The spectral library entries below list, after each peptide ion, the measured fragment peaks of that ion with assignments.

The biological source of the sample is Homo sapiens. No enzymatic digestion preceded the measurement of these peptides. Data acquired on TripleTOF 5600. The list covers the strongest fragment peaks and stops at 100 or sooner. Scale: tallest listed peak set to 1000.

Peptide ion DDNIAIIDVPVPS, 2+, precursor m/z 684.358
119.055   78
145.052   92
157.132   60
182.989   56
197.127   76
203.100   1000 "y2"
210.027   85
242.033   175
248.021   110
249.989   175
264.061   135
268.093   113
276.022   177
278.070   158
280.076   116
284.130   99
294.133   99
306.099   140
322.048   101
325.085   119
327.097   167 "b3-H2O"
328.184   101 "int IDV"
344.126   82
345.107   374 "b3"
354.039   126
356.152   98
369.173   83
372.091   124
380.100   103
399.228   209 "y4"
412.133   133
413.232   211
418.142   107
422.096   198
423.168   85
425.253   106
438.163   128
440.163   110 "b4-H2O"
447.090   128
449.046   128
458.195   215 "b4"
466.194   81
469.167   54
472.219   87
479.266   55
494.193   87
510.285   88
512.190   302 "b5-NH3"
512.294   154
515.083   110
522.223   57
524.306   89
529.239   448 "b5"
531.113   111
533.104   111
546.238   87
557.319   45
563.279   113
565.219   135
568.291   45
578.295   45
579.086   136
579.236   60
594.265   46
595.270   96
600.339   69
614.311   69 "a6"
626.767   46
634.210   70
640.267   63
642.305   93 "b6"
642.385   175
648.352   63
655.252   94
666.277   141
671.158   118
673.176   142
677.148   118
708.338   48
709.397   48
726.417   131 "y7"
743.360   49
755.397   122 "b7"
768.388   49
777.387   49
821.362   100
835.381   50
839.488   74 "y8"
847.404   74
853.349   51
856.415   76
859.402   127
941.501   52 "a9"
951.483   158 "b9-H2O"
969.490   318 "b9"
1017.388   54
1151.564   184
1195.497   86
1249.573   173
1743.920   67
P(correct): 99%

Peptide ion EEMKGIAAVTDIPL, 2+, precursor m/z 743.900
201.121   122
229.154   1000 "y2"
231.095   148 "a2"
242.150   84 "int GIA"
259.091   161 "b2"
268.151   75
277.133   75
285.188   76
317.175   77
349.140   78
387.191   79 "int AVTD"
390.127   64 "b3"
393.255   79
395.209   64
398.227   79
399.218   128
433.219   80
440.210   134
441.267   80
453.195   81
465.329   68
509.282   82
541.290   76
555.323   56
557.236   73 "b5-H2O"
559.323   73
565.303   56
568.285   84
570.275   73
572.321   140
575.229   84 "b5"
578.170   74
579.271   56
583.249   84
586.327   84
588.298   74
595.292   85
599.288   56
612.386   57
624.346   57
625.364   57
626.405   115
628.356   57
631.259   86
639.335   57
640.416   77
642.317   86
656.145   58
660.342   58 "a6"
669.375   58
670.338   203 "b6-H2O"
671.418   87
685.372   87
688.344   146 "b6"
695.342   88
713.363   147
717.320   59
726.351   59
739.442   59
741.401   89
757.387   60
759.371   298 "b7"
768.324   60
777.330   60
794.427   90
798.398   60
801.458   130
827.429   152
830.402   204 "b8"
834.381   61
857.405   61
870.515   62
888.473   92
900.405   62
901.501   93
910.544   94
911.476   125 "b9-H2O"
917.427   63
929.498   94 "b9"
965.466   95
968.551   159
998.551   64
1010.506   109
1025.539   97
1040.582   97
1053.599   65
1070.582   131
1074.495   66
1145.543   234 "b11"
1183.647   56
1212.660   171
1240.670   69 "b12-H2O"
1241.661   172
1258.646   380 "b12"
1267.606   69
1269.717   69
1457.756   182
1486.719   110
2130.094   80
2342.164   80
P(correct): 99%